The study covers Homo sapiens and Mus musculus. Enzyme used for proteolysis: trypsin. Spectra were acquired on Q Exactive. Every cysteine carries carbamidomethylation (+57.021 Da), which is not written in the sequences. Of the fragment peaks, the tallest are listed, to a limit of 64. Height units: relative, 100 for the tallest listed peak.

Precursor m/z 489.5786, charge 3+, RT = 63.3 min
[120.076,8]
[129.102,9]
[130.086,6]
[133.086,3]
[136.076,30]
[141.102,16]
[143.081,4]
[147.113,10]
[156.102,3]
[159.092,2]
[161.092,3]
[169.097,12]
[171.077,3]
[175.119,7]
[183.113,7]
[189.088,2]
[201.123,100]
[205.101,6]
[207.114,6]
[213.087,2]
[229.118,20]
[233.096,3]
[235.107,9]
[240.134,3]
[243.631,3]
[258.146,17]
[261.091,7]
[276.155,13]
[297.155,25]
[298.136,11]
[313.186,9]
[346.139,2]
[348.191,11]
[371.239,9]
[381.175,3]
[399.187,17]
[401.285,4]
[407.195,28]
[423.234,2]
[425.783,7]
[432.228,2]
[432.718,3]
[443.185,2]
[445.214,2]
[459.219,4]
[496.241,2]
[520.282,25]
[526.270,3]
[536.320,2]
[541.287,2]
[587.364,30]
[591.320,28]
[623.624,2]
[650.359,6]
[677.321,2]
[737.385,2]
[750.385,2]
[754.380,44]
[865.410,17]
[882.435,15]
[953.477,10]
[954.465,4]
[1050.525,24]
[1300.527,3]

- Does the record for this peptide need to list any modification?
  Negative.

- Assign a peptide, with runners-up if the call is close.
  1) DLSTPAQYALMEK (confidence 99%)

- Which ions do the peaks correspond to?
  201.123 = a2, 754.380 = y6, 136.076 = imm Y, 407.195 = y3, 591.320 = y5, 297.155 = int. PAQ, 520.282 = y4, 1050.525 = y9, 229.118 = b2, 865.410 = y7-NH3, 258.146 = y2-H2O, 399.187 = b4-H2O, 141.102 = int. PA-CO, 882.435 = y7, 276.155 = y2, 169.097 = int. PA, 298.136 = b3-H2O, 348.191 = int. YAL, 147.113 = y1, 953.477 = y8, 129.102 = y1-H2O, 235.107 = int. YA, 261.091 = int. ME, 207.114 = int. YA-CO, 130.086 = y1-NH3, 171.077 = int. ST-H2O, 161.092 = int. ST-CO, 432.718 = y7-H2O 2+, 233.096 = int. ME-CO, 496.241 = b5-H2O, 189.088 = int. ST, 445.214 = int. ALME